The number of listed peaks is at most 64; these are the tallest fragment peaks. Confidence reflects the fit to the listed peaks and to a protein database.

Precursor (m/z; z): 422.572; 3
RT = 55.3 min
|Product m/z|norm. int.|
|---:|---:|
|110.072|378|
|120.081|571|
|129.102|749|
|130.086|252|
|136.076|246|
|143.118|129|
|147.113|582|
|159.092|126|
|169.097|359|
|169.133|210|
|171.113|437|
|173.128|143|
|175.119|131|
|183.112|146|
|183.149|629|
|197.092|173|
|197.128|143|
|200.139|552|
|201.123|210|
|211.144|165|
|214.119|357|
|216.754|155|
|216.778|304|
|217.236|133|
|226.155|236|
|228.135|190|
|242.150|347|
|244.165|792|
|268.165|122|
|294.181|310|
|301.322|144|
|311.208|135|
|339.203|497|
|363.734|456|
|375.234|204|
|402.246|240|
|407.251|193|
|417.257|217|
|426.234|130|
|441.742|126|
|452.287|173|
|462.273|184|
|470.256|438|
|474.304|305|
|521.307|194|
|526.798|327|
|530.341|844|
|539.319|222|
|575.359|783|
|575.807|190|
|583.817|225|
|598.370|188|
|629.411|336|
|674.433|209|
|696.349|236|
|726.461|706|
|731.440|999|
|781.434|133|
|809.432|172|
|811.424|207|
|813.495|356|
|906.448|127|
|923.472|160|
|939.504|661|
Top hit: VNLGAFRTYPK [0.99]
Formula: C59H92N16O15
Calculated monoisotopic mass: 1264.6928 Da
Explained intensity: 30%
Bonds covered: 6 of 10
Order not fixed by the main ion series: A5-Y9
Fragment annotation: y1 = 147.113, y2 = 244.165, y7++ = 441.742, y8 = 939.504, y8++ = 470.256, y9++ = 526.798, y10++ = 583.817, b2 = 214.119, y1-H2O = 129.102, y1-NH3 = 130.086, y2-H2O = 226.155, b2-NH3 = 197.092, internal LGA = 242.150, immonium F = 120.081, immonium Y = 136.076

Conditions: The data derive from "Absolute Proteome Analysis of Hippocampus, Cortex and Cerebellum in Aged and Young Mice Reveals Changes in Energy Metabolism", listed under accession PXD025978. The biological source of the sample is Mus musculus. The sample: strain: C57BL/10J; extract: SDS lysate, MED FASP LysC and trypsin digest. Protease: trypsin. Instrument: Q Exactive HF; fragmentation: HCD.